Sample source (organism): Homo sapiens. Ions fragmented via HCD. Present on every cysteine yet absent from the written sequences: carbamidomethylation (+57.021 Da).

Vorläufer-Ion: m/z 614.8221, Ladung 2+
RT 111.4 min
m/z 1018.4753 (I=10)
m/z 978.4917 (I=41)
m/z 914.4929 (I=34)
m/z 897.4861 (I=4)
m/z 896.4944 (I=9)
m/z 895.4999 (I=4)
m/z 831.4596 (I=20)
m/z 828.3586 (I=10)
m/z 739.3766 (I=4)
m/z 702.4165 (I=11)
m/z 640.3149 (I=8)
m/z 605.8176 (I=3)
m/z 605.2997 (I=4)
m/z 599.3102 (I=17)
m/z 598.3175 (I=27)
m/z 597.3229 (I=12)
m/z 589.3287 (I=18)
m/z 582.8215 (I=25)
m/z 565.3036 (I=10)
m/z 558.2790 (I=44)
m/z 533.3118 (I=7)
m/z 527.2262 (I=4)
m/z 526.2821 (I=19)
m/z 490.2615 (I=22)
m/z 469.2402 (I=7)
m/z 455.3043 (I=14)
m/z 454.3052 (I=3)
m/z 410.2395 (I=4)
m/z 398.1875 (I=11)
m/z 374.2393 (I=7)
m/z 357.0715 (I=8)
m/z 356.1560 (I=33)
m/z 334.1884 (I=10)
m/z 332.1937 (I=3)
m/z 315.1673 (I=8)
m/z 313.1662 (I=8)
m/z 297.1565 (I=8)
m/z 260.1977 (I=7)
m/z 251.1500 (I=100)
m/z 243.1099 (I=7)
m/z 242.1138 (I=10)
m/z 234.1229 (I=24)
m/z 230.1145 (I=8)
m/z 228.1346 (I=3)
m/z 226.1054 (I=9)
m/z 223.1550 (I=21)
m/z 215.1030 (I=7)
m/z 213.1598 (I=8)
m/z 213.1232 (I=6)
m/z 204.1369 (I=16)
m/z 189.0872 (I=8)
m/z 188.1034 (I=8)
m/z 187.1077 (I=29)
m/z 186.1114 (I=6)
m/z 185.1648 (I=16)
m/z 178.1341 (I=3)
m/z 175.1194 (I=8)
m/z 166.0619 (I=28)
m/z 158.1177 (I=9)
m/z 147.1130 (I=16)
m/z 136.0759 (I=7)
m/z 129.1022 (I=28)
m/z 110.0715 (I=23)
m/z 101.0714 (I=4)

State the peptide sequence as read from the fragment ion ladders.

The precursor ion at m/z 614.8221 carries charge 2+, so its neutral mass is 1227.630 Da.

From the C-terminus, the y series, with water plus one proton (19.018) as its origin:
y1 147.1130: +128.0952 = K
y2 204.1369: +57.0239 = G
y3 332.1937: +128.0568 = Q
y5 490.2615: +158.0678 = tentatively A + S, or G + T, order unknown
y6 589.3287: +99.0672 = V
y7 702.4165: +113.0878 = L/I
y8 831.4596: +129.0431 = E
y9 978.4917: +147.0321 = M(+15.99)
The last y ion falls 250.15 short of MH+, which corresponds to tentatively H + L/I, order unknown

b ions in order from the N-terminus, measured from a proton (1.007):
b2 251.1500: +250.1427 = tentatively H + L/I, order unknown
b3 398.1875: +147.0375 = M(+15.99)
b4 527.2262: +129.0387 = E
b5 640.3149: +113.0887 = L/I
b6 739.3766: +99.0617 = V

That gives {250.1427}M[Oxidation]ELV{158.0678}QGK; these steps do not settle the rest. I and L are not distinguished.

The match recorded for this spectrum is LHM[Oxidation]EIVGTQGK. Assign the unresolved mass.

250.1427: LH, 250.143 by calculation
158.0678: GT, 158.069 by calculation
Whole peptide: calculated 1227.628 Da, measured 1227.630.

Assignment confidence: 99%
Ion assignments: [(101.0714, "Q immonium"), (110.0715, "H immonium"), (129.1022, "y1-H2O"), (147.1130, "y1"), (185.1648, "internal IV-CO"), (187.1077, "y2-NH3"), (204.1369, "y2"), (213.1598, "internal IV"), (223.1550, "a2"), (230.1145, "internal TQ"), (251.1500, "b2"), (315.1673, "y3-NH3"), (332.1937, "y3"), (334.1884, "b3-CH4SO"), (398.1875, "b3"), (490.2615, "y5"), (526.2821, "y10-CH4SO 2+"), (527.2262, "b4"), (558.2790, "y10 2+"), (582.8215, "parent-CH4SO 2+"), (589.3287, "y6"), (605.8176, "parent-H2O 2+"), (640.3149, "b5"), (702.4165, "y7"), (739.3766, "b6"), (831.4596, "y8"), (914.4929, "y9-CH4SO"), (978.4917, "y9")]